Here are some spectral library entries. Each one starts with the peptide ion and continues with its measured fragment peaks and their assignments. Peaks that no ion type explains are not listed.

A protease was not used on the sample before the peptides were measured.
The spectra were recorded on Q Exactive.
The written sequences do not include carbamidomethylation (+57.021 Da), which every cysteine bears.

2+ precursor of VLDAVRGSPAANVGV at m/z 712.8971
141.103 3 internal PA-CO
157.097 7 y2-H2O
169.097 8 internal PA
171.113 3 internal AV
175.108 9 y2
185.165 24 a2
186.088 9 internal AN
186.124 14 internal NV-CO
213.160 17 b2
214.119 9 internal NV
240.134 4 internal PAA
274.177 4 y3
328.187 4 b3
354.178 11 internal PAAN
453.245 8 internal PAANV
519.291 10 b11^2
576.315 11 b12^2
625.847 16 b13^2
654.391 7 b6
704.382 11 p-NH3^2
770.452 12 a8
780.434 5 b8-H2O
798.448 36 b8
938.542 13 a10
966.537 24 b10
1009.579 14 a11
1037.576 61 b11
1123.624 15 a12
1134.602 3 b12-NH3
1151.617 100 b12
1212.643 7 y13
1222.694 8 a13
1250.689 3 b13
Probability correct: 99%

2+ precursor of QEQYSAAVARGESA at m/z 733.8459
159.077 1 y2-H2O
177.087 5 y2
230.114 13 a2
240.098 27 b2-H2O
251.103 2 internal YS
258.109 20 b2
368.157 17 b3-H2O
369.141 64 b3-NH3
386.168 16 b3
502.225 4 y5-NH3
519.254 11 y5
531.220 6 b4-H2O
543.770 1 b10-H2O^2
572.278 2 y6-H2O
590.291 33 y6
596.290 7 y12-H2O^2
618.251 2 b5-H2O
619.239 4 b5-NH3
636.804 4 b12-H2O^2
689.361 29 y7
724.842 48 p-H2O^2
742.385 6 y8-H2O
760.331 4 b7-H2O
760.395 55 y8
831.432 57 y9
900.452 4 y10-H2O
918.465 100 y10
1063.520 2 y11-H2O
1081.528 58 y11
1191.581 4 y12-H2O
1192.558 10 y12-NH3
1209.588 49 y12
1338.632 6 y13
Probability correct: 99%

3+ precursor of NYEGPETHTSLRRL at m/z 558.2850
155.082 2 internal GP
227.102 5 internal PE
239.114 3 internal TH
250.119 51 a2
261.087 11 b2-NH3
265.118 5 internal YE-CO
278.114 12 b2
288.203 3 y2
293.113 4 internal YE
390.130 3 b3-NH3
407.156 7 b3
422.902 3 y11^3
441.768 4 y7^2
483.287 2 y8-H2O^2
492.292 15 y8^2
596.828 4 y10-NH3^2
605.339 23 y10^2
624.844 5 y11-H2O^2
627.396 2 y5-NH3
633.850 100 y11^2
689.366 25 y12-H2O^2
698.371 70 y12^2
728.442 5 y6-NH3
779.902 5 y13^2
865.502 3 y7-NH3
Probability correct: 99%

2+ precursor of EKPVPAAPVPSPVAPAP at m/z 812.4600
169.097 100 y2-H2O
169.134 19 internal PV-CO
185.093 4 internal PS
187.108 19 y2
197.129 8 internal PV
240.134 37 b2-H2O
258.144 3 b2
268.166 8 internal VPA
284.161 68 y3
337.187 7 b3-H2O
355.198 28 b3
365.218 4 internal PVPA
381.214 6 internal PVPS
436.256 42 b4-H2O
452.251 21 internal PSPVA
454.266 8 b4
551.320 7 b5
620.341 15 y7-H2O
675.382 7 b7-H2O
693.393 17 b7
816.464 15 y9-H2O
871.505 14 b9-H2O
889.510 27 b9
1055.596 15 b11-H2O
1073.605 23 b11
1269.722 20 b13
1312.757 13 a14
1322.749 18 b14-H2O
1340.761 65 b14
Probability correct: 98%

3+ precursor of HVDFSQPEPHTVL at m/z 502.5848
199.108 21 internal PE-CO
207.124 13 internal PH-CO
209.140 53 a2
227.103 19 internal PE
235.119 100 internal PH
237.135 60 b2
239.114 10 internal HT
284.630 32 b5-H2O^2
318.157 19 internal PHT-H2O
334.151 43 b3-H2O
336.167 14 internal PHT
352.162 62 b3
435.235 13 internal PHTV
451.267 12 y4-H2O
461.214 23 internal PEPH
469.277 10 y4
471.236 19 a4
499.230 71 b4
548.321 37 y5-H2O
562.262 13 internal PEPHT
566.332 59 y5
568.252 82 b5-H2O
661.328 16 internal PEPHTV
696.310 9 b6-H2O
714.319 15 b6
792.425 33 y7
Probability correct: 99%

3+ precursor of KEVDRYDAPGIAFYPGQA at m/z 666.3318
155.082 42 internal PG
200.103 43 y2-H2O
218.114 15 y2
258.109 21 y3-NH3
268.166 20 internal PGI
283.140 97 internal PGQ
339.203 16 b3-H2O
355.161 49 y4-NH3
357.214 5 b3
372.188 100 y4
486.270 6 internal PGIAF
535.253 9 y5
557.267 6 b10-H2O^2
566.275 26 b10^2
622.817 42 b11^2
658.335 82 b12^2
731.872 50 b13^2
813.402 16 b14^2
906.432 23 b7
977.468 21 b8
1131.545 8 b10
1244.624 9 b11
1287.674 7 a12
1315.661 25 b12
1462.736 17 b13
Probability correct: 99%